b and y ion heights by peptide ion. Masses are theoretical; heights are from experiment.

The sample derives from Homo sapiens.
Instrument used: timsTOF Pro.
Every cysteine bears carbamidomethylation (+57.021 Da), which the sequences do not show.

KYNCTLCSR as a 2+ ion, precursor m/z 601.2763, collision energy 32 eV
262.151	59	y2
292.166	53	b2
422.182	21	y3
535.266	100	y4
566.239	49	b4
636.313	52	y5
796.344	35	y6
910.387	75	y7
940.402	21	b7
1073.450	24	y8

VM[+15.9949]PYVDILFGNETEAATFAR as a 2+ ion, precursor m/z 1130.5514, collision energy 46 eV
246.156	62	y2
247.111	75	b2
344.164	66	b3
393.224	68	y3
494.272	53	y4
507.227	91	b4
565.309	62	y5
606.296	100	b5
636.346	47	y6
721.323	69	b6
765.389	40	y7
834.407	73	b7
866.437	59	y8
947.491	78	b8
995.479	32	y9
1094.559	63	b9
1109.522	46	y10
1151.581	26	b10
1166.544	89	y11
1265.623	34	b11
1313.612	22	y12
1394.666	7	b12
1426.696	8	y13
1624.756	20	b14
1654.807	26	y15

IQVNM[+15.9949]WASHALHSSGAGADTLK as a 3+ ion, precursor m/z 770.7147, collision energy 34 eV
242.150	40	b2
338.187	73	y7++
341.218	27	b3
361.245	34	y3
455.261	25	b4
522.259	58	y11++
542.256	63	b9++
547.309	34	y5
577.774	53	b10++
578.801	41	y12++
602.297	53	b5
604.330	32	y6
614.320	34	y13++
634.316	17	b11++
675.367	42	y7
682.849	58	y14++
702.846	45	b12++
726.365	48	y15++
732.389	45	y8
746.362	40	b13++
761.884	49	y16++
788.376	36	b6
789.878	56	b14++
818.388	50	b15++
819.421	23	y9
853.907	49	b16++
854.924	64	y17++
859.413	8	b7
882.418	54	b17++
906.453	40	y10
928.441	8	y18++
975.450	53	b19++
985.463	55	y19++
1025.974	37	b20++
1034.997	100	y20++
1043.512	8	y11
1082.516	37	b21++
1083.504	45	b9
1099.026	43	y21++
1156.596	7	y12
1267.625	8	b11

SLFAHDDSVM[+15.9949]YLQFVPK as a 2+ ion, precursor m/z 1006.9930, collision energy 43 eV
244.166	66	y2
343.234	78	y3
348.192	100	b3
419.229	69	b4
490.302	47	y4
556.288	31	b5
618.361	56	y5
671.315	43	b6
731.445	29	y6
786.342	81	b7
873.374	49	b8
894.508	56	y7
972.442	45	b9
1041.544	98	y8
1119.478	40	b10
1282.541	15	b11
1342.671	11	y11
1395.625	11	b12
1457.698	23	y12

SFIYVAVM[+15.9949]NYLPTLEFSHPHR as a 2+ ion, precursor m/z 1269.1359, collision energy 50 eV
348.192	100	b3
409.231	54	y3
511.255	74	b4
546.290	78	y4
610.324	34	b5
633.322	12	y5
681.361	43	b6
780.390	21	y6
780.429	79	b7
909.433	27	y7
927.464	10	b8
1022.517	61	y8
1204.571	38	b10
1220.617	22	y10

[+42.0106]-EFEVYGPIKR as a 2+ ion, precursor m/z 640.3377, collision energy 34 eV
319.129	100	b2
448.171	84	b3
513.351	93	y4
547.240	41	b4
570.372	39	y5
733.436	99	y6
832.504	54	y7
961.547	76	y8

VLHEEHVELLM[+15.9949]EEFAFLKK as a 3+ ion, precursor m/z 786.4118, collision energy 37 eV
213.160	37	b2
275.208	100	y2
350.219	58	b3
377.237	67	y6++
388.292	20	y3
479.261	74	b4
487.241	79	b8++
535.360	44	y4
543.783	73	b9++
579.797	57	y9++
600.325	50	b10++
606.397	20	y5
608.304	37	b5
636.339	33	y10++
673.842	38	b11++
738.364	41	b12++
745.363	41	b6
753.466	43	y6
757.402	32	y12++
802.885	50	b13++
806.936	83	y13++
844.431	8	b7
876.419	51	b14++
882.508	20	y7
973.474	37	b8
985.472	59	b16++
1004.508	67	y16++
1011.551	20	y8
1073.038	32	y17++
1086.558	21	b9
1199.642	8	b10
1271.670	31	y10